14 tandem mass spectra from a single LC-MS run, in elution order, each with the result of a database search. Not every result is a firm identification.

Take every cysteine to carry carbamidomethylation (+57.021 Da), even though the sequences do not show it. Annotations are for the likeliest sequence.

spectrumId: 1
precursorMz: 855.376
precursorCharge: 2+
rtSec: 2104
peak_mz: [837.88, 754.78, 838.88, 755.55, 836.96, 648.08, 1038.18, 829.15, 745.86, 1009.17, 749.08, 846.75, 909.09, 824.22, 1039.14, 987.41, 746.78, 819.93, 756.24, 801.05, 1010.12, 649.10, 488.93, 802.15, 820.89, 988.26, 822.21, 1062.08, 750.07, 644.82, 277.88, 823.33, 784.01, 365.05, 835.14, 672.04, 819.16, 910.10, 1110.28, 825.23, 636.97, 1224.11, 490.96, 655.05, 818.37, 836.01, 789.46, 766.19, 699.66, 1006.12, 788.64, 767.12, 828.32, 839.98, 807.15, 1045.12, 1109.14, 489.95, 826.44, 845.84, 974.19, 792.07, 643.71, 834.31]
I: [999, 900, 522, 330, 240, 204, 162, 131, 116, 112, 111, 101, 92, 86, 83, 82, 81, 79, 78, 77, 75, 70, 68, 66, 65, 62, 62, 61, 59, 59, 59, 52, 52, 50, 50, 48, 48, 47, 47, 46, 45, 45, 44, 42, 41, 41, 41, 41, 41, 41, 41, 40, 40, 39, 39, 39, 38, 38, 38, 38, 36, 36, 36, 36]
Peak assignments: 365.05 y3 +AFK; 648.08 y6 +PAD; 749.08 y7 +T; 909.09 y8 +C; 1038.18 y9 +E; 754.78 y14++; 672.04 b7; 801.05 b8 +E; 1062.08 b10 +CT; 745.86 y14-H2O++; 655.05 b7-NH3; 784.01 b8-NH3; 1045.12 b10-NH3; 649.10 y6 13C; 750.07 y7 13C; 910.10 y8 13C; 1039.14 y9 13C
Best match: SNPTSNAECTPADAFK
Estimated confidence: 0.80
Could also be: something else, probability 0.20

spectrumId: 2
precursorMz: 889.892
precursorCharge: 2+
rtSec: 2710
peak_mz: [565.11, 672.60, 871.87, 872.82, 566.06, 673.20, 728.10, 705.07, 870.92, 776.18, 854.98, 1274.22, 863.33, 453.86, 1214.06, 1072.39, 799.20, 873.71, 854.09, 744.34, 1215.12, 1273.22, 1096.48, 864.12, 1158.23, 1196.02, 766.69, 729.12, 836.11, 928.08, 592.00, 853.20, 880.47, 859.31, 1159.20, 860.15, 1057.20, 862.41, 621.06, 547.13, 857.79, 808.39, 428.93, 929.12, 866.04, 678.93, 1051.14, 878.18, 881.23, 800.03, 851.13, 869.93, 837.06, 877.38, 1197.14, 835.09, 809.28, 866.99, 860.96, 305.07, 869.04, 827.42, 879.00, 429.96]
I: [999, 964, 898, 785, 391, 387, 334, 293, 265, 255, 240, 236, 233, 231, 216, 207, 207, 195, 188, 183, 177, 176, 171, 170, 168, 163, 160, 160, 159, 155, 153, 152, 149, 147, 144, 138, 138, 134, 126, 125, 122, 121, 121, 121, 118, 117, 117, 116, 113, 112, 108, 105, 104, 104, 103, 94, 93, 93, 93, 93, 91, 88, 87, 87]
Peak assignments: 305.07 y3 +TGK; 565.11 y5 +PY; 728.10 y6 +Y; 799.20 y7 +A; 928.08 y8 +E; 1057.20 y9 +E; 1158.23 y10 +T; 1273.22 y11 +D; 808.39 y15++; 621.06 b6; 851.13 b8 +TE; 1051.14 b10 +EA; 1214.06 b11 +Y; 547.13 y5-H2O; 705.07 b7-NH3; 566.06 y5 13C; 729.12 y6 13C; 800.03 y7 13C; 1159.20 y10 13C; 1215.12 b11 13C
Best match: YN[+0.9840]GGLDTEEAYPYTGK
Estimated confidence: 0.95
Mods: deamidation on N2
Theoretical neutral mass: 1777.7683 Da
Explained intensity: 33%
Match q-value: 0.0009

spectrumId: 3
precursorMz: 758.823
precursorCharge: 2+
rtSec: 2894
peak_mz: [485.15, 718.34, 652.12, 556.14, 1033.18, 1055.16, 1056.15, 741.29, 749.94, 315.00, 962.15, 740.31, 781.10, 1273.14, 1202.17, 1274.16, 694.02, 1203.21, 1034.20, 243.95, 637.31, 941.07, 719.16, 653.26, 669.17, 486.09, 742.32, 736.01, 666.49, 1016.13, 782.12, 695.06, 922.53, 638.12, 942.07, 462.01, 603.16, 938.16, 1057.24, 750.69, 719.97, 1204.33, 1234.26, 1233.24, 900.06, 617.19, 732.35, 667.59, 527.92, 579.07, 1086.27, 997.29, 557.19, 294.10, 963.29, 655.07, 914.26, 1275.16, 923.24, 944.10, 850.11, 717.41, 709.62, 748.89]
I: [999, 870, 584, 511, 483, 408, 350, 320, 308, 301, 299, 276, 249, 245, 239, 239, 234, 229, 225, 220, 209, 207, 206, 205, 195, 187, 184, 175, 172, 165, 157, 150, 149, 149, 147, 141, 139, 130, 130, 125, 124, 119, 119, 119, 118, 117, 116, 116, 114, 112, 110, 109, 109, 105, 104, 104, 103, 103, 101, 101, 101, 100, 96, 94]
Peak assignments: 294.10 y2 +FK; 579.07 y5 +GDL; 694.02 y6 +N[+0.9840]; 781.10 y7 +S; 941.07 y8 +C; 1055.16 y9 +N; 527.92 y9++; 1202.17 y10 +F; 1273.14 y11 +A; 637.31 y11++; 243.95 b2 +NE; 315.00 b3 +A; 462.01 b4 +F; 736.01 b6 +NC; 938.16 b8 +SN[+0.9840]; 749.94 precursor-H2O++; 782.12 y7 13C; 942.07 y8 13C; 1203.21 y10 13C; 1274.16 y11 13C
Best match: NEAFNCSN[+0.9840]GDLFK
Estimated confidence: 0.98
Mods: deamidation on N8
Theoretical neutral mass: 1515.6300 Da
Explained intensity: 31%
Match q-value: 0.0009

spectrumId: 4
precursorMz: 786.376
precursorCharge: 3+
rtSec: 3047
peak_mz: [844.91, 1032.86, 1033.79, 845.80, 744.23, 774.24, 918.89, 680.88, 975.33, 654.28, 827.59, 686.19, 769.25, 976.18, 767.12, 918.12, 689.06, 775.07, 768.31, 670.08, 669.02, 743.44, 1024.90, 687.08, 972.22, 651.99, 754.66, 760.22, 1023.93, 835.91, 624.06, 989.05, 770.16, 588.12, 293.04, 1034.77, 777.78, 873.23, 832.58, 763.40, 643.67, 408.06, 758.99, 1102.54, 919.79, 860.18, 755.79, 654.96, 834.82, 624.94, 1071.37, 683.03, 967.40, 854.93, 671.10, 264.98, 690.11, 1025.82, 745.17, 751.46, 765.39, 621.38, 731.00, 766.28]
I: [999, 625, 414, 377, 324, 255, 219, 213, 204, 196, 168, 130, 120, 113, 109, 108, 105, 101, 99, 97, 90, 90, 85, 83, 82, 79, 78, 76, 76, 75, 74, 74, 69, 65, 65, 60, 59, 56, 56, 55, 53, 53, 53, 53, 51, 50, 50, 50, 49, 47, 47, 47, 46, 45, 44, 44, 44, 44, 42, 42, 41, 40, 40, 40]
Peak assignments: 588.12 y5; 689.06 y6 +T; 873.23 y8 +AI; 972.22 y9 +V; 1071.37 y10 +V; 686.19 y13++ +SNV; 744.23 y14++ +N[+0.9840]; 844.91 y16++ +DS; 918.89 y17++ +F; 1032.86 y19++ +DN; 293.04 b2 +YE; 408.06 b3 +D; 669.02 b5 +NF; 643.67 b11++; 834.82 b15++; 651.99 b5-NH3; 767.12 b6-NH3; 769.25 b14-H2O++; 975.33 y18++ or b18-H2O++; 690.11 y6 13C
Best match: YEDNFDSN[+0.9840]SNVVVAITPTDKK
Estimated confidence: 0.35
Could also be: YEDN[+0.9840]FDSNSNVVVAITPTDKK, probability 0.35; YEDNFDSNSN[+0.9840]VVVAITPTDKK, probability 0.25

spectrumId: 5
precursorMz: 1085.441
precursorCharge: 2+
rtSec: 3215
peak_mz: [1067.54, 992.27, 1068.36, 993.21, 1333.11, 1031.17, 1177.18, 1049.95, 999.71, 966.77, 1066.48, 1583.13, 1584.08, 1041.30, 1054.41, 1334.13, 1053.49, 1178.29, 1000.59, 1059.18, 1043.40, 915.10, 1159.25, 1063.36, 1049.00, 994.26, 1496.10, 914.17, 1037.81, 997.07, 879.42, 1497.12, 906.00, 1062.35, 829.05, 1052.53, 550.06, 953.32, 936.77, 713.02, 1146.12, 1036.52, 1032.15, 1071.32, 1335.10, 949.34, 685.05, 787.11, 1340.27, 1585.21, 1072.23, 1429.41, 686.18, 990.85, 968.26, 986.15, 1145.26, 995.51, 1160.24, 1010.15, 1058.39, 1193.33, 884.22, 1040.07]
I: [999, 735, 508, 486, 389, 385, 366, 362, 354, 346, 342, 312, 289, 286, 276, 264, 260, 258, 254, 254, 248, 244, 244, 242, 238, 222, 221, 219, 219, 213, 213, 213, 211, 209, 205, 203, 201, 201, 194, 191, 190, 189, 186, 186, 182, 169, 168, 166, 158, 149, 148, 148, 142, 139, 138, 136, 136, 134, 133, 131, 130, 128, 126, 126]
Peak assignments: 713.02 y5; 915.10 y7 +SD; 1145.26 y9 +DD; 1333.11 y11 +GM; 1496.10 y12 +Y; 1583.13 y13 +S; 999.71 y18++; 1334.13 y11 13C; 1497.12 y12 13C; 1584.08 y13 13C
Best match: GIGDGSVSYGMDDSDDIYM[+15.9949]R selected as M+1
Estimated confidence: 0.35
Could also be: GIGDGSVSYGM[+15.9949]DDSDDIYMR selected as M+1, probability 0.10; something else, probability 0.55

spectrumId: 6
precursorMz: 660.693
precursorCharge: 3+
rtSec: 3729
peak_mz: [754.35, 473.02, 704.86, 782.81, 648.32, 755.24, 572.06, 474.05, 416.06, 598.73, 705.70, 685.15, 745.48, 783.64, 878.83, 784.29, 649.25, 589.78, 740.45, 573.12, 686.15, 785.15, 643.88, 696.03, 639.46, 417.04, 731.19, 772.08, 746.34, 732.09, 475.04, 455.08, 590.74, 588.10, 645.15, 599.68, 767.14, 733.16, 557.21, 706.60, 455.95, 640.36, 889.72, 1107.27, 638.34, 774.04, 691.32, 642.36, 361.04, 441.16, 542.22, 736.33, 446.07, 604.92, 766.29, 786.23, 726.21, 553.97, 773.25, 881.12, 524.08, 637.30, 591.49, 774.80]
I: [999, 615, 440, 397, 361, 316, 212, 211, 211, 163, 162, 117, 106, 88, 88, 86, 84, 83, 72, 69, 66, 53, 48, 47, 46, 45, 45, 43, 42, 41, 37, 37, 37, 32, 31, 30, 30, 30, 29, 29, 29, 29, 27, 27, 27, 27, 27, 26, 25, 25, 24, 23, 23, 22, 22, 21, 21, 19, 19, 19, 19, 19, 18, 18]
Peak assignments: 473.02 y5; 572.06 y6 +V; 685.15 y7 +L; 784.29 y8 +V; 604.92 y12++; 772.08 b7; 542.22 b10++ +PLT; 598.73 b11++ +L; 648.32 b12++ +V; 704.86 b13++ +L; 754.35 b14++ +V; 455.08 y5-H2O; 766.29 y8-H2O; 589.78 b11-H2O++; 745.48 b14-H2O++; 416.06 y4 or b4; 782.81 y15++ or b15++; 474.05 y5 13C; 573.12 y6 13C; 686.15 y7 13C; 773.25 b7 13C; 785.15 y8 13C
Best match: NEN[+0.9840]GKEVPLTLVLVGPDGK
Estimated confidence: 0.50
Could also be: N[+0.9840]ENGKEVPLTLVLVGPDGK, probability 0.15; something else, probability 0.35

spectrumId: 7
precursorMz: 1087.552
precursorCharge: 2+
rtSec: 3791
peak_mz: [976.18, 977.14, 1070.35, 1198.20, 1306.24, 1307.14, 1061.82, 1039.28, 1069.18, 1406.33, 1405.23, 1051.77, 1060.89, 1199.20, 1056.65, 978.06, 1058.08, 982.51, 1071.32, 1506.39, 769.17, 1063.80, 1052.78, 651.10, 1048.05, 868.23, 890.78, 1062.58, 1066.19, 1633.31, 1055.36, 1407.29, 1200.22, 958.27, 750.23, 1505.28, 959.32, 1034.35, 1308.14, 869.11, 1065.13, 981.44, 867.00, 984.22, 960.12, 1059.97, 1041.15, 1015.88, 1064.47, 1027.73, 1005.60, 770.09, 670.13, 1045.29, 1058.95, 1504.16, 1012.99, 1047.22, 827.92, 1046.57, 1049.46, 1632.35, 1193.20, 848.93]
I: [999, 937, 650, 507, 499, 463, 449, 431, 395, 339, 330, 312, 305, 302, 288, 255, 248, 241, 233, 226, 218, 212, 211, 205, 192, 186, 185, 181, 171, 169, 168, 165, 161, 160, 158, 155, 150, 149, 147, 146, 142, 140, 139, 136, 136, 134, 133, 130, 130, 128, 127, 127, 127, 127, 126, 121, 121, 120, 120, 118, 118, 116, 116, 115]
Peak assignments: 651.10 y5; 750.23 y6 +V; 976.18 y8 +PE; 1306.24 y11 +NTD; 1405.23 y12 +V; 1632.35 y15 +GAV; 981.44 y18++ +N[+0.9840]DV; 670.13 b7; 769.17 b8 +V; 868.23 b9 +V; 1198.20 b12 +NTD; 958.27 y8-H2O; 1065.13 b11-H2O; 1066.19 b11-NH3; 1406.33 b14-H2O; 1506.39 b15-NH3; 770.09 b8 13C; 1199.20 b12 13C; 1307.14 y11 13C; 1407.29 b14-H2O 13C
Best match: LVN[+0.9840]DVGAVVNTDPEVNNYLK
Estimated confidence: 0.50
Could also be: something else, probability 0.50

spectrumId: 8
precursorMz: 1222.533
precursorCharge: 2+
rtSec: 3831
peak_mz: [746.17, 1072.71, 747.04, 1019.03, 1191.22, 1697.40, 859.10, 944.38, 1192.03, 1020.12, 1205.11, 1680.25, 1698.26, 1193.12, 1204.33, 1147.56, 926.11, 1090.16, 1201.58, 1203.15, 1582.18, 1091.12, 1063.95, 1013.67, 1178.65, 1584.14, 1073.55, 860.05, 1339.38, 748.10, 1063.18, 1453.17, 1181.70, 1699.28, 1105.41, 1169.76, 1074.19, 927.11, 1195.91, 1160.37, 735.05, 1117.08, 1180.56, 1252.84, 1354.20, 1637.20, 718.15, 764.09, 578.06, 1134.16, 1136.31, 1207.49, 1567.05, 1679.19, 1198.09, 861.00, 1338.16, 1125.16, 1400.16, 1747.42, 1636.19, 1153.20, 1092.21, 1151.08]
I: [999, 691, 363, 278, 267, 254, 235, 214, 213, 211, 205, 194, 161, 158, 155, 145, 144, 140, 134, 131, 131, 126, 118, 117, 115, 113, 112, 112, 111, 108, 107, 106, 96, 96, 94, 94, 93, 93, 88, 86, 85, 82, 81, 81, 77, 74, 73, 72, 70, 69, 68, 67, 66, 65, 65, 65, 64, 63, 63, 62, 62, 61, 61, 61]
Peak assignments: 578.06 y4; 746.17 y6 +PA; 859.10 y7 +L; 1019.03 y8 +C; 1090.16 y9 +A; 1191.22 y10 +T; 1338.16 y11 +F; 1453.17 y12 +D; 1582.18 y13 +E; 1072.71 y18++; 1105.41 b10; 1697.40 b15; 718.15 y12-H2O++; 747.04 y6 13C; 860.05 y7 13C; 1020.12 y8 13C; 1192.03 y10 13C; 1698.26 b15 13C
Best match: LGEPAETYEDFTACLPANECR selected as M+1
Estimated confidence: 0.99
Mods: only the fixed ones
Theoretical neutral mass: 2442.0468 Da
Explained intensity: 49%
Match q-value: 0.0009

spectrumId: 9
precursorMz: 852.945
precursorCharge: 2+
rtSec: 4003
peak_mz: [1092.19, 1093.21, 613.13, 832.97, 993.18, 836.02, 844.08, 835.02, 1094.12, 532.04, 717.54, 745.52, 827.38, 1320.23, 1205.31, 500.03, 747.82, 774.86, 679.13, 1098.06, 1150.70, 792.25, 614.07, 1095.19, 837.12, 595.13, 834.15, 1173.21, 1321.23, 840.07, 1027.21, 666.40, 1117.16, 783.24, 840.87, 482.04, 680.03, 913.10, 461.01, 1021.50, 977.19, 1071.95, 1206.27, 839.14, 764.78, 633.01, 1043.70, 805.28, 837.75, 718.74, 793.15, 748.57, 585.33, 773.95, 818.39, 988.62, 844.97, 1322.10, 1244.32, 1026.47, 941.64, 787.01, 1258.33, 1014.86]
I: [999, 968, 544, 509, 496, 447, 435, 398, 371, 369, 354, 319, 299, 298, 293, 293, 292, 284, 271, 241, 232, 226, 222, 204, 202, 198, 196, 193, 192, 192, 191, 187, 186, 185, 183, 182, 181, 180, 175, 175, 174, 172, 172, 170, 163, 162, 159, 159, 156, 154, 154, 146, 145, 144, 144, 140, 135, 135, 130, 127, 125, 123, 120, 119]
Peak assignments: 461.01 y4; 532.04 y5 +A; 679.13 y6 +F; 792.25 y7 +I; 977.19 y9 +GQ; 1092.19 y10 +N[+0.9840]; 1205.31 y11 +I; 717.54 y13++ +LD; 500.03 b5; 613.13 b6 +I; 1026.47 b10; 482.04 b5-H2O; 595.13 b6-H2O; 844.08 precursor-H2O++; 614.07 b6 13C; 1206.27 y11 13C
Best match: SALLDIN[+0.9840]GQIFAEQGK
Estimated confidence: 0.98
Mods: deamidation on N7
Theoretical neutral mass: 1703.8730 Da
Explained intensity: 32%
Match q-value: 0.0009

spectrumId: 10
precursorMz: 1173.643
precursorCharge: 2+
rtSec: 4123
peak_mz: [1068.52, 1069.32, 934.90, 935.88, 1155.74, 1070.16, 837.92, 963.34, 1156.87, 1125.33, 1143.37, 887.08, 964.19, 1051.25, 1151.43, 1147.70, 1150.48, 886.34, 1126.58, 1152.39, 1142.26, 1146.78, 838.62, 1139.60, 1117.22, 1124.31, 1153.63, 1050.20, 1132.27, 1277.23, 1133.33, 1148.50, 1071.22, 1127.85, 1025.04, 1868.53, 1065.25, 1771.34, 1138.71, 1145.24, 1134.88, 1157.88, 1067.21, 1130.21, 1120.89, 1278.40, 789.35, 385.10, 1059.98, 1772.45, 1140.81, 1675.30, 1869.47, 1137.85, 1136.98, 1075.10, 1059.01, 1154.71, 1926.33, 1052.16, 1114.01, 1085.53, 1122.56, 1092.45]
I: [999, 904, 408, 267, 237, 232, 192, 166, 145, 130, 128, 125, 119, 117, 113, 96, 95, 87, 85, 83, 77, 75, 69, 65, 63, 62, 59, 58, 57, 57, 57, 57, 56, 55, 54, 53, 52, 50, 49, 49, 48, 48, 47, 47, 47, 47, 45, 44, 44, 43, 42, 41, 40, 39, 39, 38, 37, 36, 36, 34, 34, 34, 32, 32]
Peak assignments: 385.10 y3 +LPR; 789.35 y16++; 837.92 y17++ +P; 886.34 y18++ +P; 934.90 y19++ +P; 1068.52 y22++ +PIG; 1125.33 y23++ +I; 1146.78 b13-H2O; 963.34 b10 or y20++
Best match: PIPIGPPPPPSGGLPGTLNSDLPR
Estimated confidence: 0.90
Mods: none
Theoretical neutral mass: 2345.2743 Da
Explained intensity: 31%
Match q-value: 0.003

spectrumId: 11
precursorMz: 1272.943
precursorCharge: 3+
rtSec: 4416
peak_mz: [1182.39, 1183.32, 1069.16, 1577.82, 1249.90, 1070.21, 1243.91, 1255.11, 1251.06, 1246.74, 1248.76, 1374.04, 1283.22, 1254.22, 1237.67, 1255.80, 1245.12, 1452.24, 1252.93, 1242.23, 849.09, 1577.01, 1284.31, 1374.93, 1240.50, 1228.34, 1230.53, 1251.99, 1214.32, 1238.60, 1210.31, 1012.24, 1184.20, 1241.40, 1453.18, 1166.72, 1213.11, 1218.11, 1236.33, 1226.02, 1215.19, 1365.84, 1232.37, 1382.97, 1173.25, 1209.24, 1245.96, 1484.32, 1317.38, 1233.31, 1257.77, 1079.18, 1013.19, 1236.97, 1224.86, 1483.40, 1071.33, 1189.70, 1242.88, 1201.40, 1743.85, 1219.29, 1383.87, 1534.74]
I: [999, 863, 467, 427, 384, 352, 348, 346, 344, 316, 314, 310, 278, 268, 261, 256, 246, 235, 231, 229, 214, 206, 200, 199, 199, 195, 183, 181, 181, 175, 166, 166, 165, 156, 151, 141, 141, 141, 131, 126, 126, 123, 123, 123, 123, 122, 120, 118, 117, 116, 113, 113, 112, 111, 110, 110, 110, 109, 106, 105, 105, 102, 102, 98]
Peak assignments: 849.09 y9; 1012.24 y10 +Y; 1069.16 y11 +G; 1283.22 y13 +TL; 1483.40 y15 +SI; 1246.74 y23++; 1382.97 y25++ +SW; 1577.01 y28++ +PQY; 1452.24 b12; 1166.72 b19++; 1210.31 b20++ +S; 1317.38 b22++ +IT; 1374.04 b23++ +L; 1534.74 b26++ +GYT; 1577.82 b27++ +S; 1201.40 b20-H2O++; 1182.39 y12 or y22++; 1013.19 y10 13C; 1070.21 y11 13C; 1284.31 y13 13C; 1453.18 b12 13C
Best match: FLETGDPQYSWQPPKDEWQSITLGYTSGTTASPK selected as M+1
Estimated confidence: 0.90
Mods: none
Theoretical neutral mass: 3814.8003 Da
Explained intensity: 39%
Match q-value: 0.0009

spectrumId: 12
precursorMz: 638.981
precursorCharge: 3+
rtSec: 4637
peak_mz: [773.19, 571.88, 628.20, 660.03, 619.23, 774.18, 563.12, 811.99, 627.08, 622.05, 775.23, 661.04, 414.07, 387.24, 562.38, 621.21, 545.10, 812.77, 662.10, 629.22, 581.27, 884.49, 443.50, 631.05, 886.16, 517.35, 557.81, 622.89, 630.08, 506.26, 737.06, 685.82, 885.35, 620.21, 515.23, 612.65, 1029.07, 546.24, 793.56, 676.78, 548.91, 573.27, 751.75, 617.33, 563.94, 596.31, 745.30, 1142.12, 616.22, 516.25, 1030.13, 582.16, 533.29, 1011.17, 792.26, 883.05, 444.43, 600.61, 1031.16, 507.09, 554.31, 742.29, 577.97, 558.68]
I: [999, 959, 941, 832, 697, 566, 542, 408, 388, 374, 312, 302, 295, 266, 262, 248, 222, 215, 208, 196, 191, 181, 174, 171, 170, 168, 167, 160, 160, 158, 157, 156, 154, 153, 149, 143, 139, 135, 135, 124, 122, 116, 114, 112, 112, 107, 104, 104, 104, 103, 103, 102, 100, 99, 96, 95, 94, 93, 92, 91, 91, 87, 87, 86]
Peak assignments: 414.07 y4; 545.10 y5 +M; 660.03 y6 +D; 773.19 y7 +I; 443.50 y8++ +I; 517.35 y9++ +F; 581.27 y10++ +Q; 811.99 y14++; 515.23 b8++; 571.88 b9++ +I; 628.20 b10++ +I; 685.82 b11++ +D; 737.06 b6-NH3; 619.23 b10-H2O++; 676.78 b11-H2O++; 742.29 b12-H2O++; 661.04 y6 13C; 774.18 y7 13C
Best match: EYPNSYQFIIDMPGLK
Estimated confidence: 0.99
Mods: none
Theoretical neutral mass: 1913.9233 Da
Explained intensity: 50%
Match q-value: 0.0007

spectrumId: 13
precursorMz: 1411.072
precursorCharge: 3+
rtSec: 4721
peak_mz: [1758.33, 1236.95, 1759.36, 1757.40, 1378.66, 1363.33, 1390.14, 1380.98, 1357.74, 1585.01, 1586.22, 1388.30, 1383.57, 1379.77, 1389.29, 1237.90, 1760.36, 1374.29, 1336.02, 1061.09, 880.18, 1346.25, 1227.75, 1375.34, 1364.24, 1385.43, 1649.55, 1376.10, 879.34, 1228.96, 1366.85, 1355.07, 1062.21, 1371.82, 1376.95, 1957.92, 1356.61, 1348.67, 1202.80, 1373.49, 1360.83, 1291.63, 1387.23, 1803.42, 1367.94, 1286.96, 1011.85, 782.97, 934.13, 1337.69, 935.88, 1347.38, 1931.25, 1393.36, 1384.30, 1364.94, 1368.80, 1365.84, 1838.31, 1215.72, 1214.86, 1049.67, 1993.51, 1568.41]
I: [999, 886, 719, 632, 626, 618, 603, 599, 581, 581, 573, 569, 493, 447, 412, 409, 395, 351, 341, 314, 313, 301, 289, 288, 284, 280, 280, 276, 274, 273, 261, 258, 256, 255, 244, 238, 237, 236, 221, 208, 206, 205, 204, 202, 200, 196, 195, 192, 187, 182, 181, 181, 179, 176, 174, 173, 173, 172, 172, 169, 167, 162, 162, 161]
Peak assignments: 1214.86 y23++; 1363.33 y26++ +PTV; 1236.95 b22++; 1336.02 b24++ +PT; 1227.75 b22-H2O++; 1585.01 y29++ or b29++
Best match: LAVSNATYIKPWCPTVQSTIQLPTGISQISDQTVDVAAR selected as M+2
Estimated confidence: 0.55
Could also be: something else, probability 0.45

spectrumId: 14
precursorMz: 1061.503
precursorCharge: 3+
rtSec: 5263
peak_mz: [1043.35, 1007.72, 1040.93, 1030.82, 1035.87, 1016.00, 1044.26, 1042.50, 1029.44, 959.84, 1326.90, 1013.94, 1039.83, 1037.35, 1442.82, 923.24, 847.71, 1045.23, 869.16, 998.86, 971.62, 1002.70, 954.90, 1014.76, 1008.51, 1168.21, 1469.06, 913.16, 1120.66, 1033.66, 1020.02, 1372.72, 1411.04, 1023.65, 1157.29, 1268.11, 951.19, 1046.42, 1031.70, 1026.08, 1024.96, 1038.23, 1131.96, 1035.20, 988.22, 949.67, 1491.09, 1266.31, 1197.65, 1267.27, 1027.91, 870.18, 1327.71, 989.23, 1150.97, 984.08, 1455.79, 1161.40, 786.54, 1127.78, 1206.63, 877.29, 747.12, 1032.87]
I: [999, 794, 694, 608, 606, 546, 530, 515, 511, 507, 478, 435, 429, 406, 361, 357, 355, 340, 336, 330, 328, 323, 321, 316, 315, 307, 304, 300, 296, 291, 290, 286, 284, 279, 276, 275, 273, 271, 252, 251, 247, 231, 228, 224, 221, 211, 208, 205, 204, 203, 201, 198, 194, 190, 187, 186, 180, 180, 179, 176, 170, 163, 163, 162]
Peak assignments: 869.16 y7; 1030.82 y17++; 1455.79 y24++; 1372.72 b12; 1007.72 b18++; 1157.29 b20++ +LW; 1411.04 b24++; 870.18 y7 13C
Best match: TAVMQSFIEDHIDPSGWVLWDQYTNTK selected as M+1
Estimated confidence: 0.35
Could also be: something else, probability 0.65

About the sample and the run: The proteins were cleaved with trypsin. The fragments were produced by CID. Fragment masses are of low resolution, good to about 0.5 m/z.